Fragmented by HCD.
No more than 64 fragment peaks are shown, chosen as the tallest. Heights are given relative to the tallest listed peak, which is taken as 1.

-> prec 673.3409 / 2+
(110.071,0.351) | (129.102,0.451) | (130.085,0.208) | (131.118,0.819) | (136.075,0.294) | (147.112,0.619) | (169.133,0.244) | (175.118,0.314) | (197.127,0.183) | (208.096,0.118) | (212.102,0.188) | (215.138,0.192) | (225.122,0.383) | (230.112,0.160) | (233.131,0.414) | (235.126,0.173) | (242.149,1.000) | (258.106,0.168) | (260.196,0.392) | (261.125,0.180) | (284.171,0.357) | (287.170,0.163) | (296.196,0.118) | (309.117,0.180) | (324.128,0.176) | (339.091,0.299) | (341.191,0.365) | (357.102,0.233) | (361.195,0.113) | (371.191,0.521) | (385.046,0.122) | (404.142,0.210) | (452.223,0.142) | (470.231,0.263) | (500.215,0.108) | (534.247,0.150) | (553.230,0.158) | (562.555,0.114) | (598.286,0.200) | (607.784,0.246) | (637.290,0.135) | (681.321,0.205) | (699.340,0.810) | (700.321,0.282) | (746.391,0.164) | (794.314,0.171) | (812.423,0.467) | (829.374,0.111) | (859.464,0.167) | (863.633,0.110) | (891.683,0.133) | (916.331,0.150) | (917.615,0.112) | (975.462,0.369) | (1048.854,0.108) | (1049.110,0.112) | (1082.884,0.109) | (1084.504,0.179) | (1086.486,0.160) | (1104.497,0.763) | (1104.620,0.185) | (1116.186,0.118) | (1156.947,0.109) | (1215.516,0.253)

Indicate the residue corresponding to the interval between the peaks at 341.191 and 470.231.
Observed difference: 129.040. Matching residue: glutamate (E). Residue mass: 129.043.

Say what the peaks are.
{"y1 +K": 147.112, "y2 +H": 284.171, "y3 +G": 341.191, "y4 +E": 470.231, "y5 +Q": 598.286, "y6 +T": 699.340, "y7 +I": 812.423, "b2 +LQ": 242.149, "b3 +E": 371.191, "y1-H2O": 129.102, "y1-NH3": 130.085, "y4-H2O": 452.223, "b2-NH3": 225.122, "internal EGH": 324.128, "immonium H": 110.071, "immonium Y": 136.075}

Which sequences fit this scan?
LQEYITQEGHK (prob. 0.99)